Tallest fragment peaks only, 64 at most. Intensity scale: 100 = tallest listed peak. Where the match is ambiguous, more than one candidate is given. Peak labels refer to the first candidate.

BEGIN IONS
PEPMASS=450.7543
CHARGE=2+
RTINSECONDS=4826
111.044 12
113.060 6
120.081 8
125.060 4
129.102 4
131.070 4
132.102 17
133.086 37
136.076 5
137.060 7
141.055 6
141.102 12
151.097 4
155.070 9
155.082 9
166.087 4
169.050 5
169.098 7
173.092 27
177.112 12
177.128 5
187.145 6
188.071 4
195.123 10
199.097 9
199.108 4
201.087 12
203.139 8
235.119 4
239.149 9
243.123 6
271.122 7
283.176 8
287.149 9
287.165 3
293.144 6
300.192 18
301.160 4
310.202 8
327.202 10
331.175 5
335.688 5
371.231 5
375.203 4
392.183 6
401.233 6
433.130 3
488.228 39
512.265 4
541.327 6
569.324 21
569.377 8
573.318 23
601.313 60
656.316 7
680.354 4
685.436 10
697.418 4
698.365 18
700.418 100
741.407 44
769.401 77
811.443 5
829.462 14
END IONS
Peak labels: {"132.10": "y1+", "141.10": "internal PA-CO", "169.10": "internal PA", "173.09": "a2+", "201.09": "b2+", "203.14": "y2+", "300.19": "y3+", "301.16": "b5++", "401.23": "internal MRI", "488.23": "b4+", "569.38": "y5+", "573.32": "a5+", "601.31": "b5+", "680.35": "b6-H2O+", "698.37": "b6+", "700.42": "y6+", "741.41": "a7+", "769.40": "b7+", "811.44": "y7-H2O+", "829.46": "y7+"}
Possible peptides: {"AEMRIPAL": "almost certain, 99%"}
Calculated mass: 899.4899 Da
Precursor mass error: +4.6 ppm
Explained intensity: 61%
Backbone bonds with an ion: 7 of 7
Species: Homo sapiens
Measured neutral mass: 899.494 Da
Order not shown by the fragments: none

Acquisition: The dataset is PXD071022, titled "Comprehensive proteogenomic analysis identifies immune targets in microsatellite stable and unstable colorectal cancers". This sample is of Homo sapiens origin. Experimental condition: material: primary tumor tissue (large intestine); clinical group: colorectal adenocarcinoma; extract: HLA class I peptides (W6/32 immunoprecipitation). The spectra come from peptides that were not subjected to protease digestion. Run on Orbitrap Ascend.